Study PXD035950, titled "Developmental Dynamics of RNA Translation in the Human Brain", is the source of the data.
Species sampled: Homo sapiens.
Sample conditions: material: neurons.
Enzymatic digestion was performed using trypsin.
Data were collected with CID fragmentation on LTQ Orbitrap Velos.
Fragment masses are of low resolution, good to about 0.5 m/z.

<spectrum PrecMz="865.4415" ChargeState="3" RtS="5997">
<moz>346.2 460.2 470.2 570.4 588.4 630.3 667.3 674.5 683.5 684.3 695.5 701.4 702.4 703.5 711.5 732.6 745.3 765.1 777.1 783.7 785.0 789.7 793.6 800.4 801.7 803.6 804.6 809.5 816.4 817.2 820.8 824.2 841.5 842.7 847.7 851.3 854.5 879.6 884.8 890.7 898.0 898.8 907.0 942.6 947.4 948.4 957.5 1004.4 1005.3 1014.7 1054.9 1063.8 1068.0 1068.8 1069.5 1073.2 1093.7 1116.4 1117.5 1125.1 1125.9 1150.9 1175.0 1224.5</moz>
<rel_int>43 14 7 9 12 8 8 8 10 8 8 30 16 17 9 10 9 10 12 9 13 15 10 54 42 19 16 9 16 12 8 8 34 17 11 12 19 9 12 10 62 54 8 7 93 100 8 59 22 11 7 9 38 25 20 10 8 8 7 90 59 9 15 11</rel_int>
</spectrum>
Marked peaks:
m/z 346.2: y3 +PTE
m/z 460.2: y4 +N
m/z 588.4: y5 +Q
m/z 701.4: y6 +I
m/z 800.4: y7 +V
m/z 1054.9: y18++
m/z 803.6: b7
m/z 630.3: b11++
m/z 711.5: b12++ +Y
m/z 785.0: b13++ +F
m/z 841.5: b14++ +L
m/z 898.0: b15++ +I
m/z 947.4: b16++ +V
m/z 1004.4: b17++ +I
m/z 1068.0: b18++ +Q
m/z 1125.1: b19++ +N
m/z 570.4: y5-H2O
m/z 683.5: y6-H2O
m/z 702.4: y6 isotope
Candidate peptides: {"KN[+0.9840]EIM[+15.9949]VAPDKDYFLIVIQNPTE": "90%"}
Modifications: deamidation on N2 and oxidation on M5 | Chemical formula: C117H184N26O38S | Error: +1.6 ppm | Bonds covered: 11 of 21 | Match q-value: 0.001 | Protein's organism: Homo sapiens | Neutral mass: 2593.303 Da